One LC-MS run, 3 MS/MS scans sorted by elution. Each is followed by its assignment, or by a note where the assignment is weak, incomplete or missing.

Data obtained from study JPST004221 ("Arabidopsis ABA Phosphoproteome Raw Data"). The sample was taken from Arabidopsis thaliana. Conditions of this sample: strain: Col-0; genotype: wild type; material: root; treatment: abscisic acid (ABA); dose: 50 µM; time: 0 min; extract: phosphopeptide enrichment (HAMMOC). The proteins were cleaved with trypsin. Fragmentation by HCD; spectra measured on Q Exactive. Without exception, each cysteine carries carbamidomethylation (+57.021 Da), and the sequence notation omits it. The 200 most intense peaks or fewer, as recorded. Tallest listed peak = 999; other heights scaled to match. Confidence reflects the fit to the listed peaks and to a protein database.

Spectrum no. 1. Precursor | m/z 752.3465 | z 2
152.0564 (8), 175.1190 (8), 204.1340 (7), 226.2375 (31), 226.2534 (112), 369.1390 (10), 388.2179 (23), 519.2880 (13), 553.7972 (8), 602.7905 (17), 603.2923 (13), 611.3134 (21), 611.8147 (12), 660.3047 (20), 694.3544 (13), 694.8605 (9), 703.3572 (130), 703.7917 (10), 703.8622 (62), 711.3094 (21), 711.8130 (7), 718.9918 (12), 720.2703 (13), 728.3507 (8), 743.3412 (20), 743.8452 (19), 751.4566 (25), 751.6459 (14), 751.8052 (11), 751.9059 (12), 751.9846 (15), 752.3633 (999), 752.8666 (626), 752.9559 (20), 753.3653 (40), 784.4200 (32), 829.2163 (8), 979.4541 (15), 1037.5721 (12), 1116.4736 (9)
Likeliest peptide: SPDS[Phospho]PRPPTTPSGK (90%)
Explained peaks:
| m/z | ion |
|---|---|
| 204.13 | y2 |
| 388.22 | y4 |
| 784.42 | y8 |
| 1037.57 | y10 |
| 519.29 | y10^2+ |
| 602.79 | y11^2+ |
| 660.30 | y12^2+ |
| 720.27 | b6 |
| 1116.47 | b10 |
| 553.80 | y11-H3PO4^2+ |
| 611.31 | y12-H3PO4^2+ |
| 369.14 | b4-H3PO4 |
| 703.36 | precursor-H3PO4^2+ |
| 743.34 | precursor-H2O^2+ |
| 603.29 | y11^2+ isotope |
| 611.81 | y12-H3PO4^2+ isotope |
| 703.86 | precursor-H3PO4^2+ isotope |
| 743.85 | precursor-H2O^2+ isotope |

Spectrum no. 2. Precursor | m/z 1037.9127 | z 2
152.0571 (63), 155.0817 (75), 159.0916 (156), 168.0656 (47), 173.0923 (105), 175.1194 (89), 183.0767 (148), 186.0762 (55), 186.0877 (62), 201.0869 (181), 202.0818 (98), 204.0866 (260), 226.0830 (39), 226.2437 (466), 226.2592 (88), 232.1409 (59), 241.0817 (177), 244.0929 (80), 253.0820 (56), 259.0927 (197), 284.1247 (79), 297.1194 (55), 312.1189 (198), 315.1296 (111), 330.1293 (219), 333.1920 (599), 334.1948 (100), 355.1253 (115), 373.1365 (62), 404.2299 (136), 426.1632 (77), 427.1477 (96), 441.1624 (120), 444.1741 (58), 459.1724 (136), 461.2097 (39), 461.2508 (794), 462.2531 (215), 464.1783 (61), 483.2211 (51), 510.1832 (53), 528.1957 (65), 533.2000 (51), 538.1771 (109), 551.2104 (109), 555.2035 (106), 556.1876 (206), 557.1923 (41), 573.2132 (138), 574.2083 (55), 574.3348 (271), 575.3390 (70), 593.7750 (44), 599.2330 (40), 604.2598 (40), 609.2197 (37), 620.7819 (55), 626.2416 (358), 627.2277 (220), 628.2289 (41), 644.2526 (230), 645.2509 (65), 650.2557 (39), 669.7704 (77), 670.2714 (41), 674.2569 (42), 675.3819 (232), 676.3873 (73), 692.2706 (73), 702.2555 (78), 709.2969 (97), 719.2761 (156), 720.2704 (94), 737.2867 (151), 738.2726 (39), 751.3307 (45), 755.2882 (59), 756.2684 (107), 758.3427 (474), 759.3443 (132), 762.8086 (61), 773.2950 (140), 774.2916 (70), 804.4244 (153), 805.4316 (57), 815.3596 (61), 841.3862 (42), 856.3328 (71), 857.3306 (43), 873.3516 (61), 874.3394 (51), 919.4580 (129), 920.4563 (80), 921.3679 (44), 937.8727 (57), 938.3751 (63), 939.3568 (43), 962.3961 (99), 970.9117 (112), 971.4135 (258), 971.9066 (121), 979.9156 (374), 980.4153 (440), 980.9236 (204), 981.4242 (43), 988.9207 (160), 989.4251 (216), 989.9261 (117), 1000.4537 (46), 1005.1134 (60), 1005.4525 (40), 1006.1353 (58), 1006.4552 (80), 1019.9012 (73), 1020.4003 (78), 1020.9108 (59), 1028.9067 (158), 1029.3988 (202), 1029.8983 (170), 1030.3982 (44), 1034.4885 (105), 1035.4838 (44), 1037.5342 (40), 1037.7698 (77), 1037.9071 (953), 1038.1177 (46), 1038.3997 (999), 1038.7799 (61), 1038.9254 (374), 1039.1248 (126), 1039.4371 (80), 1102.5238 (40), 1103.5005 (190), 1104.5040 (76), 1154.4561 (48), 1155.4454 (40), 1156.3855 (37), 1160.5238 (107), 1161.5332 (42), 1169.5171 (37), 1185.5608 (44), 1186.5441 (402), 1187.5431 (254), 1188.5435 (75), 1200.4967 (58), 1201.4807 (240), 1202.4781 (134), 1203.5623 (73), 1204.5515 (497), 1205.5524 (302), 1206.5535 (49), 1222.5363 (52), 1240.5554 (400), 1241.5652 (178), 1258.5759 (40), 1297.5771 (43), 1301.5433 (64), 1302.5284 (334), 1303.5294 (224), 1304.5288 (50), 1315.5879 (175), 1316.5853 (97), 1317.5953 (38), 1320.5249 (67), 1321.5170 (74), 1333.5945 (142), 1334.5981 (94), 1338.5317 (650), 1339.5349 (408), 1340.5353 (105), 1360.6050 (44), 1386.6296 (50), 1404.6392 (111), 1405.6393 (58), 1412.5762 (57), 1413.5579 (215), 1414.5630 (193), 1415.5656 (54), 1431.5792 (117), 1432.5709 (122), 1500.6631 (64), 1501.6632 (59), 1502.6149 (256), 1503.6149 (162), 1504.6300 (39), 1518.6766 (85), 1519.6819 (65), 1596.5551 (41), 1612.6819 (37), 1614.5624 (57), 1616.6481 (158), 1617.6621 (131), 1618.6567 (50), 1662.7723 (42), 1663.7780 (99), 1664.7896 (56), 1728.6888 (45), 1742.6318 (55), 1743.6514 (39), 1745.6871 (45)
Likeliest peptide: SNFDSWPSGSAT[Phospho]PGNEEGR (55%); or SNFDSWPSGS[Phospho]ATPGNEEGR (30%)
Explained peaks (first sequence):
| m/z | ion |
|---|---|
| 175.12 | y1 |
| 232.14 | y2 |
| 758.34 | y7 |
| 939.36 | y8 |
| 1154.46 | y11 |
| 1338.53 | y13 |
| 669.77 | y13^2+ |
| 762.81 | y14^2+ |
| 202.08 | b2 |
| 464.18 | b4 |
| 551.21 | b5 |
| 737.29 | b6 |
| 921.37 | b8 |
| 841.39 | y8-H3PO4 |
| 1240.56 | y13-H3PO4 |
| 1320.52 | y13-H2O |
| 1321.52 | y13-NH3 |
| 620.78 | y13-H3PO4^2+ |
| 533.20 | b5-H2O |
| 719.28 | b6-H2O |
| 1616.65 | b16-H3PO4 |
| 709.30 | a6 |
| 988.92 | precursor-H3PO4^2+ |
| 1028.91 | precursor-H2O^2+ |
| 1037.91 | precursor^2+ |
| 355.13 | internal NEE-H2O |
| 373.14 | internal NEE |
| 159.09 | imm(W) |
| 670.27 | y13^2+ isotope |
| 759.34 | y7 isotope |
| 989.43 | precursor-H3PO4^2+ isotope |
| 989.93 | precursor-H3PO4^2+ 2nd isotope |
| 1038.40 | precursor^2+ isotope |
| 1241.57 | y13-H3PO4 isotope |
| 1339.53 | y13 isotope |
| 1340.54 | y13 2nd isotope |
| 1617.66 | b16-H3PO4 isotope |
| 1618.66 | b16-H3PO4 2nd isotope |
Likely also present: EAEENAET[Phospho]SDNETLGAWK/2 at m/z 1037.42, with b2 201.09, b3 330.13, y2 333.19, y3 404.23, b4 459.17, y4 461.25, b5 573.21, y5 574.33, b6 644.25, y6 675.38, b7 773.30, y7 804.42, y11 1301.54

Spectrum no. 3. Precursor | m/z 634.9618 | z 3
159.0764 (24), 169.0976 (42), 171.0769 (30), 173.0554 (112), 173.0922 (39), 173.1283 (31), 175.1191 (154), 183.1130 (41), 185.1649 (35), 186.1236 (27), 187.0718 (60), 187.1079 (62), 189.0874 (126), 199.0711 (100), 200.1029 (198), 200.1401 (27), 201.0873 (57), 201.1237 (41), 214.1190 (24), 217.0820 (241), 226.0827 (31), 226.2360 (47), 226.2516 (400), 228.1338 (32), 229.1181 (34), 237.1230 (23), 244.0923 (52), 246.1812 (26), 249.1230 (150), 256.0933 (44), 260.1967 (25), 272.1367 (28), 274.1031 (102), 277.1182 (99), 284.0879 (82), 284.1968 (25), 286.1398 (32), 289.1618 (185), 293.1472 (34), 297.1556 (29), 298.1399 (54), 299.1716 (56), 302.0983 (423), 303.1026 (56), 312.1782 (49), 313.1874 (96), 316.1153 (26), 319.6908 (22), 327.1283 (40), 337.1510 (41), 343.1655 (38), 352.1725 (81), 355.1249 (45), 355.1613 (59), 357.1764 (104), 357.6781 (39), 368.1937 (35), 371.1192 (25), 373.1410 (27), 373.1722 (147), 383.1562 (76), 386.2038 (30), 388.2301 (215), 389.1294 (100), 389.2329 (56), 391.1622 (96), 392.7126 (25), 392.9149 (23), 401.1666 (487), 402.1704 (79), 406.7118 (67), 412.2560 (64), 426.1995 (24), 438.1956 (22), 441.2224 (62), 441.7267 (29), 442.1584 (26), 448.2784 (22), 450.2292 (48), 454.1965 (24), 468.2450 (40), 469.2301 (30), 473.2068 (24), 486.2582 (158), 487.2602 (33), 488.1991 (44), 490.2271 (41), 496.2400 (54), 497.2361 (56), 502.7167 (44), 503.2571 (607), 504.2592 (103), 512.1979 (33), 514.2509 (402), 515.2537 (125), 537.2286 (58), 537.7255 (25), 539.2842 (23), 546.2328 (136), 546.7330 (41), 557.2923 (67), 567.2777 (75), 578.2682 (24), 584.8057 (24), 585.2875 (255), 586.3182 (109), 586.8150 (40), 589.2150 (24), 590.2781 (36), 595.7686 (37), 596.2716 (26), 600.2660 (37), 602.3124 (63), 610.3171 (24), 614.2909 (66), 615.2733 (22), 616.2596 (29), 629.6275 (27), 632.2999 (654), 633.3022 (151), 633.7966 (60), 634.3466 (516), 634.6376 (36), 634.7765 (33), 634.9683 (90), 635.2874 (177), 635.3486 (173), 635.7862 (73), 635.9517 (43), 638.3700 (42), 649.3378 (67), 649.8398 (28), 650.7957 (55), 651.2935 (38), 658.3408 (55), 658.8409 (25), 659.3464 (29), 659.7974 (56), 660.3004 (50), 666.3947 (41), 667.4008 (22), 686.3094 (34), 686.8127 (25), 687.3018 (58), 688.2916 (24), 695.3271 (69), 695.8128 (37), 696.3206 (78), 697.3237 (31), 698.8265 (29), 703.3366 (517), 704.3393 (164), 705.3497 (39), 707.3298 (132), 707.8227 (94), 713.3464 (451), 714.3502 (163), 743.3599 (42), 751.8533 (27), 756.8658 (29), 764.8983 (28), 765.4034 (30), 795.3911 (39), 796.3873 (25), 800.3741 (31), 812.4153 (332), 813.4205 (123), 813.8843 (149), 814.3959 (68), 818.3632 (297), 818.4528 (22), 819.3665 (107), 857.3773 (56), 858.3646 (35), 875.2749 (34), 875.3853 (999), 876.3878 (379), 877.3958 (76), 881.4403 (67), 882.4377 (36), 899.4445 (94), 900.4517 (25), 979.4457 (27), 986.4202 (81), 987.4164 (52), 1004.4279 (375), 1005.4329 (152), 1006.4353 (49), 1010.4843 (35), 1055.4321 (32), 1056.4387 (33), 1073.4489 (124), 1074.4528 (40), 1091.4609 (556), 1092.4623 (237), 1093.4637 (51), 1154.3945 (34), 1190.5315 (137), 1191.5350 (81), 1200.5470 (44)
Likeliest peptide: NGEVIAQVSEGDAEDVNR picked at isotope +1 (90%)
Explained peaks:
| m/z | ion |
|---|---|
| 175.12 | y1 |
| 289.16 | y2 |
| 388.23 | y3 |
| 503.26 | y4 |
| 632.30 | y5 |
| 703.34 | y6 |
| 352.17 | y6^2+ |
| 818.36 | y7 |
| 875.39 | y8 |
| 438.20 | y8^2+ |
| 1004.43 | y9 |
| 502.72 | y9^2+ |
| 1091.46 | y10 |
| 546.23 | y10^2+ |
| 1190.53 | y11 |
| 595.77 | y11^2+ |
| 659.80 | y12^2+ |
| 751.85 | y14^2+ |
| 272.14 | y2-NH3 |
| 614.29 | y5-H2O |
| 615.27 | y5-NH3 |
| 686.31 | y6-NH3 |
| 343.17 | y6-H2O^2+ |
| 857.38 | y8-H2O |
| 858.36 | y8-NH3 |
| 986.42 | y9-H2O |
| 1073.45 | y10-H2O |
| 537.23 | y10-H2O^2+ |
| 650.80 | y12-H2O^2+ |
| 284.09 | b3-NH3 |
| 383.16 | b4-NH3 |
| 496.24 | b5-NH3 |
| 567.28 | b6-NH3 |
| 881.44 | b9-NH3 |
| 1010.48 | b10-NH3 |
| 159.08 | internal GE-CO |
| 169.10 | internal VS-H2O |
| 173.06 | internal GD |
| 173.09 | internal AE-CO |
| 186.12 | internal VN-CO |
| 187.07 | internal GE |
| 187.11 | internal VS |
| 189.09 | internal SE-CO |
| 199.07 | internal SE-H2O |
| 200.10 | internal AQ |
| 200.14 | internal QV-CO |
| 201.09 | internal AE |
| 201.12 | internal EV-CO |
| 214.12 | internal VN |
| 217.08 | internal SE |
| 228.13 | internal QV |
| 229.12 | internal EV |
| 244.09 | internal GDA |
| 256.09 | internal SEG-H2O |
| 274.10 | internal SEG |
| 284.20 | internal VIA |
| 286.14 | internal GEV |
| 299.17 | internal AQV |
| 302.10 | internal EGD |
| 313.19 | internal IAQ |
| 316.12 | internal DAE |
| 373.17 | internal VSEG |
| 386.20 | internal AQVS |
| 389.13 | internal SEGD |
| 412.26 | internal VIAQ |
| 303.10 | internal EGD isotope |
| 389.23 | y3 isotope |
| 504.26 | y4 isotope |
| 537.73 | y10-H2O^2+ isotope |
| 546.73 | y10^2+ isotope |
| 596.27 | y11^2+ isotope |
| 633.30 | y5 isotope |
| 651.29 | y12-H2O^2+ isotope |
| 660.30 | y12^2+ isotope |
| 704.34 | y6 isotope |
| 819.37 | y7 isotope |
| 876.39 | y8 isotope |
| 877.40 | y8 2nd isotope |
| 882.44 | b9-NH3 isotope |
| 987.42 | y9-H2O isotope |
| 1005.43 | y9 isotope |
| 1006.44 | y9 2nd isotope |
| 1074.45 | y10-H2O isotope |
| 1092.46 | y10 isotope |
| 1093.46 | y10 2nd isotope |
| 1191.54 | y11 isotope |